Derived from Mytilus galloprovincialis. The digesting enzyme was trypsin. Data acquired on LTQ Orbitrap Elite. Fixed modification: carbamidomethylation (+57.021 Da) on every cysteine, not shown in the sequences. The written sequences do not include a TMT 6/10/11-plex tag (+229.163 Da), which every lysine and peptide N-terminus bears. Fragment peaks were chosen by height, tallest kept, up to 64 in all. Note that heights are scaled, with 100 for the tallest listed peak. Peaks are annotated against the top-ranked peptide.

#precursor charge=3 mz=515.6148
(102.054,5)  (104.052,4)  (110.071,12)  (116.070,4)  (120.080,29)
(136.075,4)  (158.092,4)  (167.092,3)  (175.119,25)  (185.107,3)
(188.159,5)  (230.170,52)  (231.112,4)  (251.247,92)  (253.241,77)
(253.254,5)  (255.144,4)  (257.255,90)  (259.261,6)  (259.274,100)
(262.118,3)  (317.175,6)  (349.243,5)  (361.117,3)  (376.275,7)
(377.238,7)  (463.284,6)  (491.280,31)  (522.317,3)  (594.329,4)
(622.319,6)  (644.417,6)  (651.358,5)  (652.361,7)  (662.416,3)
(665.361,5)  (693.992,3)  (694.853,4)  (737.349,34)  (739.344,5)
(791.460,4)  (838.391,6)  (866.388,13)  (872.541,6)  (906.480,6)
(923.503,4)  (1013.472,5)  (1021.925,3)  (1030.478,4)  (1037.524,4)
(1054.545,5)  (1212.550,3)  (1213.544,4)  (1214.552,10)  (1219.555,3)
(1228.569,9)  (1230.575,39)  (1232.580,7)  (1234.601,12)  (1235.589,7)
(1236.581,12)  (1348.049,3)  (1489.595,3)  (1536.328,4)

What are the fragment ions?
175.119 y1+ +R
923.503 y5+
1054.545 y6+ +M
377.238 b1+ +F
491.280 b2+ +N
622.319 b3+ +M
737.349 b4+ +D
866.388 b5+ +E
1013.472 b6+ +F
158.092 y1-NH3+
662.416 y3-NH3+
791.460 y4-NH3+
906.480 y5-NH3+
1037.524 y6-NH3+
349.243 a1+
463.284 a2+
594.329 a3+
838.391 a5+
361.117 int(NMD)
102.054 imm E
104.052 imm M
120.080 imm F
230.170 cleaved tag

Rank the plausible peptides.
FNMDEFKR (0.99)